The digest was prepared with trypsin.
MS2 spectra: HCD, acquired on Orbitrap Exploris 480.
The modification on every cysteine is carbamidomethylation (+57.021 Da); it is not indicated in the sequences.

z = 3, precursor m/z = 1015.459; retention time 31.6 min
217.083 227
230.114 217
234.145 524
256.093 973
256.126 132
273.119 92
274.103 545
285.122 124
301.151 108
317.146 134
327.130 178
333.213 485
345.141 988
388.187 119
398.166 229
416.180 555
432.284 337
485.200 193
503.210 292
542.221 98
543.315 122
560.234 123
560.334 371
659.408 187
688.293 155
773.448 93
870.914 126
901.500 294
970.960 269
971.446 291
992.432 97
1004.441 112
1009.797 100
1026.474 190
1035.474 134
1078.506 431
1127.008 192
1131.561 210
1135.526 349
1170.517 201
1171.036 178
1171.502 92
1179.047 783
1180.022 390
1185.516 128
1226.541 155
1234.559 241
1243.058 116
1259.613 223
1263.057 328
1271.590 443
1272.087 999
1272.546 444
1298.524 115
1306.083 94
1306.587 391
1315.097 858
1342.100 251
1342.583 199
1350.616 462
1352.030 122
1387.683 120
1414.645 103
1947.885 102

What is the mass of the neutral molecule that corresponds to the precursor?
3043.355 Da [(m/z − 1.00728) × 3].

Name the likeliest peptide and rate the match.
DTGAASGQSNSQSNSHQQQDDQNVQVVSK
Certainty: 0.99

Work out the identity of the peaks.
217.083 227 b(2)
230.114 217 int(TGA)
234.145 524 y(2)
256.093 973 b(3)-H2O
256.126 132 unassigned
273.119 92 int(SGQ)
274.103 545 b(3)
285.122 124 unassigned
301.151 108 int(TGAA)
317.146 134 a(4)
327.130 178 b(4)-H2O
333.213 485 y(3)
345.141 988 b(4)
388.187 119 unassigned
398.166 229 b(5)-H2O
416.180 555 b(5)
432.284 337 y(4)
485.200 193 b(6)-H2O
503.210 292 b(6)
542.221 98 b(7)-H2O
543.315 122 y(5)-NH3
560.234 123 b(7)
560.334 371 y(5)
659.408 187 y(6)
688.293 155 b(8)
773.448 93 y(7)
870.914 126 unassigned
901.500 294 y(8)
970.960 269 y(17)++
971.446 291 unassigned
992.432 97 unassigned
1004.441 112 unassigned
1009.797 100 precursor-NH3+++
1026.474 190 y(18)-NH3++
1035.474 134 unassigned
1078.506 431 y(19)++
1127.008 192 y(20)-NH3++
1131.561 210 y(10)
1135.526 349 y(20)++
1170.517 201 y(21)-NH3++
1171.036 178 unassigned
1171.502 92 unassigned
1179.047 783 y(21)++
1180.022 390 unassigned
1185.516 128 unassigned
1226.541 155 unassigned
1234.559 241 y(22)-NH3++
1243.058 116 y(22)++
1259.613 223 y(11)
1263.057 328 y(23)-NH3++
1271.590 443 y(23)++
1272.087 999 y(23)++ 13C
1272.546 444 unassigned
1298.524 115 b(25)-NH3++
1306.083 94 y(24)-H2O++
1306.587 391 y(24)-NH3++
1315.097 858 y(24)++
1342.100 251 y(25)-NH3++
1342.583 199 unassigned
1350.616 462 y(25)++
1352.030 122 unassigned
1387.683 120 y(12)
1414.645 103 y(27)++
1947.885 102 unassigned

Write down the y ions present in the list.
y2, y3, y4, y5, y6, y7, y8, y10, y11, y12, y17, y19, y20, y21, y22, y23, y24, y25 and y27.

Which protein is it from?
Uncharacterized protein (RvY_06151-1, A0A1D1UXK3, Ramazzottius varieornatus), residues 235 to 263.

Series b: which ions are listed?
b2, b3, b4, b5, b6, b7 and b8.